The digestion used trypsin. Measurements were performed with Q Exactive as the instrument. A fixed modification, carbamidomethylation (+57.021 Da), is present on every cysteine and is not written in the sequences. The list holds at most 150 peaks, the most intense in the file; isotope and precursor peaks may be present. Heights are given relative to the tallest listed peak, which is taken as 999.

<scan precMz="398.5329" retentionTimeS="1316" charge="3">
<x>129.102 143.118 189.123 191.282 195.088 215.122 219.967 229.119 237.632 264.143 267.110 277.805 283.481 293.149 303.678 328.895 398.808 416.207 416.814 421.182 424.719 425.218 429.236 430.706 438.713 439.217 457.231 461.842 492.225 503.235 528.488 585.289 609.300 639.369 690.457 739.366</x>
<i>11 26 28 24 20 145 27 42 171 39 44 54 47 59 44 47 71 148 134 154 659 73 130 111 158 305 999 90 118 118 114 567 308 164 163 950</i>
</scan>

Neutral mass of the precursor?
Taking the proton mass 1.00728 off the m/z and then multiplying by 3 gives 1192.577 Da.

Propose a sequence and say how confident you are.
RYHQPGHEAV
Confidence in the match: highly likely
Other candidates: none

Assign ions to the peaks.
[(189.123, "y2"), (195.088, "internal GH"), (229.119, "b3 2+"), (267.110, "internal HE"), (293.149, "b4 2+"), (421.182, "internal PGHE"), (429.236, "a3"), (438.713, "b7 2+"), (439.217, "b3-H2O"), (457.231, "b3"), (503.235, "b8 2+"), (585.289, "b4"), (609.300, "y6"), (739.366, "b6")]

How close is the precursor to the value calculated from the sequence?
The m/z calculates to 398.5319, so the error is +2.6 ppm.

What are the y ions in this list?
y2 and y6.

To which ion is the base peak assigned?
The peak at m/z 457.231 comes from b3, that is, the first 3 residues (RYH), charge 1+.